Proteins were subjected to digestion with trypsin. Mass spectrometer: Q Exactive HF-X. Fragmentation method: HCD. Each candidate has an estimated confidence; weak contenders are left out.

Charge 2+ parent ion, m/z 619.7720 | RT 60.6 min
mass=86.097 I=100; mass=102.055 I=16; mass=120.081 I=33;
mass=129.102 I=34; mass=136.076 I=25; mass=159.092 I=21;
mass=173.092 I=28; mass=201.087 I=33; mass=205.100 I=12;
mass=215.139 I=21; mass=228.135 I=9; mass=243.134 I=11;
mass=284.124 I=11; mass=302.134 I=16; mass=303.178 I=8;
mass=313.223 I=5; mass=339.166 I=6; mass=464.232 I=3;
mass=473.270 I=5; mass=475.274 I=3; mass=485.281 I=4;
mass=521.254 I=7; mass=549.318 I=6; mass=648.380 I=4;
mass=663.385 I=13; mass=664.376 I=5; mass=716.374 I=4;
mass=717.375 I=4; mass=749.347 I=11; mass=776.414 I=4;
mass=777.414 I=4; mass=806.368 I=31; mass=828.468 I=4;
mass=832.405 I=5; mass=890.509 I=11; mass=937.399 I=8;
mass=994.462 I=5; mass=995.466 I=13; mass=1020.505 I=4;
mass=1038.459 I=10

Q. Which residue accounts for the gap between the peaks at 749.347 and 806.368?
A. The gap is 57.021, which matches glycine (G), residue mass 57.021.

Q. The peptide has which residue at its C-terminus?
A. Residue: lysine (K).

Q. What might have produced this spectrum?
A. AETMGPMGWMK
Reliability: firm
Competing matches: none in contention

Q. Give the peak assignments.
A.
464.232: y3 +WMK
521.254: y4 +G
749.347: y6 +PM
806.368: y7 +G
1038.459: y9 +TM
201.087: b2 +AE
302.134: b3 +T
129.102: y1-18
284.124: b3-18
173.092: a2
102.055: imm. E
159.092: imm. W